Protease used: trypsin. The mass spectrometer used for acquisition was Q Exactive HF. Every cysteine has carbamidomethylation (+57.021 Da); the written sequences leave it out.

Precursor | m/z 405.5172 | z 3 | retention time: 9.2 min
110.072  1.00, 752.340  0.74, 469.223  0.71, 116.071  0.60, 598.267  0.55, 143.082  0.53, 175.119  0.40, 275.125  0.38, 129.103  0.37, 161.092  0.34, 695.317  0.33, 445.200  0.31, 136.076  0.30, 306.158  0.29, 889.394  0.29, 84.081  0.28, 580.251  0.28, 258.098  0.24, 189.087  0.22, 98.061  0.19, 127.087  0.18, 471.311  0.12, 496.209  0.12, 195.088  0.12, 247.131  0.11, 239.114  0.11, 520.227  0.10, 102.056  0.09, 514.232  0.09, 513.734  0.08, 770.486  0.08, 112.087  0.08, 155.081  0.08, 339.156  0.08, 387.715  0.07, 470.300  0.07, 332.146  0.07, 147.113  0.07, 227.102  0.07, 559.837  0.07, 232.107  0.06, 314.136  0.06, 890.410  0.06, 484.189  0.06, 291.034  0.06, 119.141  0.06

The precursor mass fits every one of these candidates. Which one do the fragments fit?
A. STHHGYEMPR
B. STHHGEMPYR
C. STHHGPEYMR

C; STHHGPEYMR.

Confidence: 0.99
Peak annotations:
Imm-E	102.056
Imm-H	110.072
Imm-R-NH3	112.087
internal-GP-CO	127.087
Imm-Y	136.076
internal-GP	155.081
a2	161.092
y1	175.119
b2	189.087
internal-HG	195.088
internal-PE	227.102
b4²⁺	232.107
internal-TH	239.114
internal-HH-CO	247.131
internal-HH	275.125
y2	306.158
internal-HHG	332.146
y5-H2O²⁺	339.156
y7²⁺	445.200
y3	469.223
y8²⁺	513.734
y8²⁺ isotope	514.232
b5	520.227
y4-H2O	580.251
y4	598.267
y5	695.317
y6	752.340
y7	889.394